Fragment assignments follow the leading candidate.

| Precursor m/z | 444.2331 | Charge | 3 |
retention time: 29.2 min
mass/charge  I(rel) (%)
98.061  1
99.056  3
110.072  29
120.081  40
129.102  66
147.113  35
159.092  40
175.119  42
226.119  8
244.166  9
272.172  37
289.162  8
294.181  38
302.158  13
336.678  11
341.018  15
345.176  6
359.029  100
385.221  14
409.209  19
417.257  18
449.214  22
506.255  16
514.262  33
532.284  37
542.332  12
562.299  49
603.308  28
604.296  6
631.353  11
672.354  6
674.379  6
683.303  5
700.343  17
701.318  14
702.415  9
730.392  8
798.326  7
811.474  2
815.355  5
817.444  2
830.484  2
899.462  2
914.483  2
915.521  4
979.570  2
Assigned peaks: 175.119 = y1; 289.162 = y2; 417.257 = y3; 532.284 = y4; 631.353 = y5; 385.221 = b3; 514.262 = b4; 700.343 = b5; 449.214 = b7-17^2; 159.092 = Imm-W
Best match: RLDEWVDKNR
Match confidence: 99%
Monoisotopic mass: 1329.6789 Da
Precursor error: -1.1 ppm
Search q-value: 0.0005

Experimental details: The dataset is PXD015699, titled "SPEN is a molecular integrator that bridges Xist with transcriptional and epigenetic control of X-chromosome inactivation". The sample derives from Mus musculus. The study asks how the Xist-binding protein SPEN mediates gene silencing during X-chromosome loss of activity in mouse embryos and embryonic stem cells. Proteomics after GFP-trap pull-down from nuclear extracts was used to identify protein partners of SPEN's SPOC domain. Recorded for this sample: material: nuclear extract; extract: GFP-trap immunoprecipitate. Protease: trypsin. The spectra come from Q Exactive HF-X, and fragmentation was by HCD.